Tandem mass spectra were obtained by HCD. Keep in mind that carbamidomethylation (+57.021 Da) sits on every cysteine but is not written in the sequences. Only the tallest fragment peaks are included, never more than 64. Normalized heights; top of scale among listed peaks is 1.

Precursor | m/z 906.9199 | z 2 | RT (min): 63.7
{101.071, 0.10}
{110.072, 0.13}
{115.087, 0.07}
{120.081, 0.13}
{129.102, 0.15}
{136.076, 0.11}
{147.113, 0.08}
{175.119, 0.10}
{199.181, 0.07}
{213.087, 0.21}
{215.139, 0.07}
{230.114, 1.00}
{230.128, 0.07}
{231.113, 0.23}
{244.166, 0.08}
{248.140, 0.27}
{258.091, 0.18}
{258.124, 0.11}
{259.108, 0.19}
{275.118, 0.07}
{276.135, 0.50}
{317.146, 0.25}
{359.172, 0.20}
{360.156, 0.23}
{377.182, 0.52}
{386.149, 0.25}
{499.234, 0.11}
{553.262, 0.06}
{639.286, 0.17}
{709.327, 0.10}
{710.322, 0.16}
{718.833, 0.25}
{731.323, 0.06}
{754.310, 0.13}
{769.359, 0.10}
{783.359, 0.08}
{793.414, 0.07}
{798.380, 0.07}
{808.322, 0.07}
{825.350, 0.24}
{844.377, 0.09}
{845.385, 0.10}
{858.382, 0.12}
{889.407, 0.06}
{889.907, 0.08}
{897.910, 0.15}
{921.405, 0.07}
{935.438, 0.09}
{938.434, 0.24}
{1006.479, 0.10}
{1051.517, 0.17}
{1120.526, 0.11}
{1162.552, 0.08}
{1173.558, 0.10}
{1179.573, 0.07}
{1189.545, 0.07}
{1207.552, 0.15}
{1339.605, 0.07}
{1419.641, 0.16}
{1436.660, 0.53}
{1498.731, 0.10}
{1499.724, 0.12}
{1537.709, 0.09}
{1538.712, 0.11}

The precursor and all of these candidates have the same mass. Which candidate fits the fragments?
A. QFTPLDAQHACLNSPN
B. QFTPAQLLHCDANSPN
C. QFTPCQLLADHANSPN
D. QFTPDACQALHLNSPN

QFTPCQLLADHANSPN, listed as C. Matched b and y ions by option: 9 for A, 9 for B, 15 for C and 9 for D.

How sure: near certain, 98%
Fragment assignments:
m/z 230.114: y2
m/z 1436.660: y13
m/z 377.182: b3
m/z 276.135: b2
m/z 248.140: a2
m/z 718.833: y13++
m/z 317.146: y3
m/z 386.149: PCQ internal
m/z 938.434: y9
m/z 825.350: y8
m/z 360.156: b3-NH3
m/z 213.087: y2-NH3
m/z 359.172: b3-H2O
m/z 259.108: b2-NH3
m/z 258.091: PC internal
m/z 1051.517: y10
m/z 639.286: y6
m/z 1419.641: y13-NH3
m/z 710.322: y13-NH3++
m/z 897.910: precursor-H2O++
m/z 754.310: y7
m/z 120.081: imm(F)
m/z 110.072: imm(H)
m/z 858.382: b7-NH3
m/z 499.234: PCQL internal
m/z 258.124: b2-H2O
m/z 1538.712: y14 13C
m/z 101.071: a1
m/z 769.359: y14++
m/z 1537.709: y14
m/z 783.359: b14-H2O++
m/z 1162.552: y11-NH3
m/z 1339.605: y12
m/z 1179.573: y11
m/z 921.405: y9-NH3
m/z 808.322: y8-NH3